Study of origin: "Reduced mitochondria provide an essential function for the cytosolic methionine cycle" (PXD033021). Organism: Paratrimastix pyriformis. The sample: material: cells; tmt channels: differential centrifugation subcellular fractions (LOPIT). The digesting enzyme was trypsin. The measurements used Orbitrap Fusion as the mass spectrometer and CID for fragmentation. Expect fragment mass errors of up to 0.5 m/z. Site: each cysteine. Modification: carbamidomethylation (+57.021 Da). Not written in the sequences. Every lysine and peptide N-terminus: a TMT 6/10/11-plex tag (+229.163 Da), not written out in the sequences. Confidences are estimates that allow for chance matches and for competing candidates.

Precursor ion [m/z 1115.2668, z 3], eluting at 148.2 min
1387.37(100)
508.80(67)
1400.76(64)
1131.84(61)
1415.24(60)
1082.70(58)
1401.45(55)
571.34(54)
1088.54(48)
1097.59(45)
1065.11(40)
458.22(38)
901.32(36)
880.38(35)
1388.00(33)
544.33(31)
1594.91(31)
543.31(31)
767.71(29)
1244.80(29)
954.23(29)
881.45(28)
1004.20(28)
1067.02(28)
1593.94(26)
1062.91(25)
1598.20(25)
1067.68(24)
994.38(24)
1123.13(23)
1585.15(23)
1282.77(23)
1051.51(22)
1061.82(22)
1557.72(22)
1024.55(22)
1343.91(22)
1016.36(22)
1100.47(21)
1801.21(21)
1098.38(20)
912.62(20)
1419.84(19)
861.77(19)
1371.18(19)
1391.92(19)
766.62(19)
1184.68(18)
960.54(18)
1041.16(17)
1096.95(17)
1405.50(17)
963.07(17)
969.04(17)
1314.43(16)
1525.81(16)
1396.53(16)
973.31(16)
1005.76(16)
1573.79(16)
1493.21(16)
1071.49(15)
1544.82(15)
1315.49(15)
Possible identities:
1. GGGGIPVISDEAGGFTGVEAVIDKDLAGQR | secure, 99%
PTMs: only the fixed ones; Formula: C140[13C]8H241N37[15N]2O48; Calculated monoisotopic mass: 3342.7825 Da; Share of listed intensity explained: 42%; From protein: Carbamate kinase (PAPYR_6208, A0ABQ8UFR7); Taxon: Paratrimastix pyriformis; Neutral mass: 3342.779 Da; Stretches of unproven order: G1-G4, P6-V7, S9-D10, G13-F15, T16-A20, I22-D23, K24-D25, L26-A27, G28-R30
Fragment matches: 458.22 (b4) | 508.80 (y7++) | 544.33 (y5) | 571.34 (b5) | 767.71 (b7) | 880.38 (b8) | 901.32 (y15++ or b18++) | 963.07 (y26+++) | 1067.02 (y19++) | 1082.70 (b10) | 1131.84 (y8 or y20++) | 1244.80 (y9) | 1282.77 (b12) | 1343.91 (y10) | 1387.37 (y25++) | 1391.92 (b25-H2O++) | 1400.76 (b25++) | 1493.21 (b27++) | 1525.81 (b15-H2O or y12-H2O) | 1801.21 (y15)